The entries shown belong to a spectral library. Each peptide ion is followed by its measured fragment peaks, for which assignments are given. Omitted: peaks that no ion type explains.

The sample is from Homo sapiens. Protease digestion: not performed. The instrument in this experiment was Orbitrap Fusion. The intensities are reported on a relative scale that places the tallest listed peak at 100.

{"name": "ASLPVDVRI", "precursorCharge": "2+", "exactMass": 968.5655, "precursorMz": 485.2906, "peaks": [[86.096,27,"Imm-L/I"],[132.102,3,"y(1)"],[159.076,2,"b(2)"],[169.133,5,"int. PV-CO"],[197.129,2,"int. PV"],[254.150,10,"b(3)-H2O"],[271.177,1,"y(2)-NH3"],[272.161,2,"b(3)"],[312.156,3,"int. PVD"],[387.272,15,"y(3)"],[502.298,8,"y(4)"],[601.368,7,"y(5)"],[698.420,100,"y(6)"],[811.503,15,"y(7)"],[821.458,1,"b(8)-NH3"],[969.573,16,"p"]]}
Certainty: secure, 99%